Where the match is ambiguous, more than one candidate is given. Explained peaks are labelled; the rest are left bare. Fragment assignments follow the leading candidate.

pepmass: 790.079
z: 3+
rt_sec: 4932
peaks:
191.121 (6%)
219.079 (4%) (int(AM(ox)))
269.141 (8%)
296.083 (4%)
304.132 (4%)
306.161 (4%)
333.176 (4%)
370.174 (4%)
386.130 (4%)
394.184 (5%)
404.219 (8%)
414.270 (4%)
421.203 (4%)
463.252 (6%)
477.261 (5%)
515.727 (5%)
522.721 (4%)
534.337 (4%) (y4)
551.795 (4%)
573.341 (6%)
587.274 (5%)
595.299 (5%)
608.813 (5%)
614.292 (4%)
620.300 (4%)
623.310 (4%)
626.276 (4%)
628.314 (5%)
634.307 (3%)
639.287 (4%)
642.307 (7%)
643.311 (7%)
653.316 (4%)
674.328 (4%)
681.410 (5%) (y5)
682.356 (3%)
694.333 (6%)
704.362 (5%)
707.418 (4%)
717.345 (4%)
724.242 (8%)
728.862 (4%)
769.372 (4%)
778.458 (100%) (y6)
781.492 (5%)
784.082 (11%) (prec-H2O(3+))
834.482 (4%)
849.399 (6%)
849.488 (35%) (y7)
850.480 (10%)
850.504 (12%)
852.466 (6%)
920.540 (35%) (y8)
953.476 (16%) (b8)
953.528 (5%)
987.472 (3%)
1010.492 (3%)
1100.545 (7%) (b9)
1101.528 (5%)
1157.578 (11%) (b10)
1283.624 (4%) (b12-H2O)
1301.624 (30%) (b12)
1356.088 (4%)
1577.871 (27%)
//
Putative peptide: LLAM(ox)M(ox)TLFFGSGFAAPFFIVR - fairly high, 90%
PTMs: oxidation on M4 and oxidation on M5 | Precursor neutral mass: 2367.215 Da

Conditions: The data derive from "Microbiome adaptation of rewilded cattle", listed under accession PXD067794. The sample is from Bos taurus. The study examines the gut microbiome of a herd of rewilded cattle foraging on forest plants, grasses and seaweeds, using metagenomics, metaproteomics and plant DNA sequencing. Faecal samples from one collection period were analysed by metaproteomics to see which forages are digested and how microbial functions look. Proteins were digested with trypsin. The mass spectrometer was timsTOF Pro.